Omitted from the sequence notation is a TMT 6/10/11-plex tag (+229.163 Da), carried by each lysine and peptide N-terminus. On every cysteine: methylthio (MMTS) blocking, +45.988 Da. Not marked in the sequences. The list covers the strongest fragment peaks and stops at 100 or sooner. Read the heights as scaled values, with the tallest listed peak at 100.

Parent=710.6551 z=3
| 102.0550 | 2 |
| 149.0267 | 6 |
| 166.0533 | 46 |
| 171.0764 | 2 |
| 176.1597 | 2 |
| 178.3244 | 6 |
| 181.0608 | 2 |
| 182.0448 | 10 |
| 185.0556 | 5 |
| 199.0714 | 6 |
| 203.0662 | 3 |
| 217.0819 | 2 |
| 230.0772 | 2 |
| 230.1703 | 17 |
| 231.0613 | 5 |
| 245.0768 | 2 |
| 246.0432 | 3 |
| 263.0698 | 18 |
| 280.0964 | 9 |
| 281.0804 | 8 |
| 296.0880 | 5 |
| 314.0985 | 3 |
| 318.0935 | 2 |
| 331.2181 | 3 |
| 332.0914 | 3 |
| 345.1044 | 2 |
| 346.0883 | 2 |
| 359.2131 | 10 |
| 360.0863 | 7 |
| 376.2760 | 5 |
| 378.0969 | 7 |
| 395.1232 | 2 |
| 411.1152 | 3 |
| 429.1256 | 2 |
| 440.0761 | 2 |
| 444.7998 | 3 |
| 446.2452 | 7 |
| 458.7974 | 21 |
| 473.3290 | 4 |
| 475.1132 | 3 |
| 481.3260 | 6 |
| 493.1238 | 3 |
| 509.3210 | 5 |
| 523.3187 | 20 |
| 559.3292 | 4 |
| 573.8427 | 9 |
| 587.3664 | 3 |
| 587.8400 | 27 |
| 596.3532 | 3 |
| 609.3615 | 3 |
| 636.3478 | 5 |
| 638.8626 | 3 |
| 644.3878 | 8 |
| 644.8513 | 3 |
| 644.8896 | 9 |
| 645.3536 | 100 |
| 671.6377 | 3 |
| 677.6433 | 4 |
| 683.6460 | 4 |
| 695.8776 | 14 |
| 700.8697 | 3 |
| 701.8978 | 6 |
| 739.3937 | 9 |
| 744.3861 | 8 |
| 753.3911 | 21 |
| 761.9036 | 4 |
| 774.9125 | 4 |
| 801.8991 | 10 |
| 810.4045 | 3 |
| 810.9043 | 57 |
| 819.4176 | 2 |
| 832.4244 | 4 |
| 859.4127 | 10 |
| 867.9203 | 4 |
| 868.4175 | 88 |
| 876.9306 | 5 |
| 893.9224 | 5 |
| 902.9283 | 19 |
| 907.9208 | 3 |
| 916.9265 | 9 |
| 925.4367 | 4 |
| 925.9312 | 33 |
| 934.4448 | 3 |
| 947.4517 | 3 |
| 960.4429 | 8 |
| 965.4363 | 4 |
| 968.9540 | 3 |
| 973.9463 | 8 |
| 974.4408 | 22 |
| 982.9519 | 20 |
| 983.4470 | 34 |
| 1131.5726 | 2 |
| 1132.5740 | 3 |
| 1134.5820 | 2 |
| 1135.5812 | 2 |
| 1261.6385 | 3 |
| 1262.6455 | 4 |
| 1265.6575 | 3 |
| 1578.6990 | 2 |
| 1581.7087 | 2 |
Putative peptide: ESLKEEDESDDDNM(+15.99)
Match confidence: 99%
Could also be: none
Monoisotopic mass: 2128.9360 Da; Precursor mass error: +3.5 ppm; Matched intensity: 71%; Bond coverage: 12 of 13; Protein match: Proteasome subunit alpha type-3 (Psma3, O70435); Residues: 242-255; Organism: Mus musculus; Measured neutral mass: 2128.943 Da
Labelled peaks:
* 102.0550 = immonium E
* 166.0533 = y1
* 185.0556 = int. SD-H2O
* 199.0714 = int. ES-H2O
* 203.0662 = int. SD
* 217.0819 = int. ES
* 230.0772 = int. DN
* 230.1703 = tag ion
* 231.0613 = int. DD
* 245.0768 = int. ED
* 263.0698 = y2-NH3
* 280.0964 = y2
* 318.0935 = int. SDD
* 331.2181 = a1
* 345.1044 = int. DDN
* 346.0883 = int. DDD
* 359.2131 = b1
* 378.0969 = y3-NH3
* 395.1232 = y3
* 446.2452 = b2
* 458.7974 = b4++
* 493.1238 = y4-NH3
* 523.3187 = b5++
* 559.3292 = b3
* 587.8400 = b6++
* 636.3478 = b7-H2O++
* 645.3536 = b7++
* 700.8697 = b8-H2O++
* 744.3861 = b9-H2O++
* 753.3911 = b9++
* 801.8991 = b10-H2O++
* 810.9043 = b10++
* 859.4127 = b11-H2O++
* 868.4175 = b11++
* 916.9265 = b12-H2O++
* 925.9312 = b12++
* 973.9463 = b13-H2O++
* 974.4408 = b13-NH3++
* 982.9519 = b13++
* 983.4470 = b13++ 13C

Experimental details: Source species: Mus musculus. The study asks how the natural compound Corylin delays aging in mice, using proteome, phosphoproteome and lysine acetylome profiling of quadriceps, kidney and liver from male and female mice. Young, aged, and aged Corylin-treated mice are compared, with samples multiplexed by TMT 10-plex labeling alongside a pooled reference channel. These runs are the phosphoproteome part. Digestion was done with trypsin. The instrument was Orbitrap Fusion Lumos.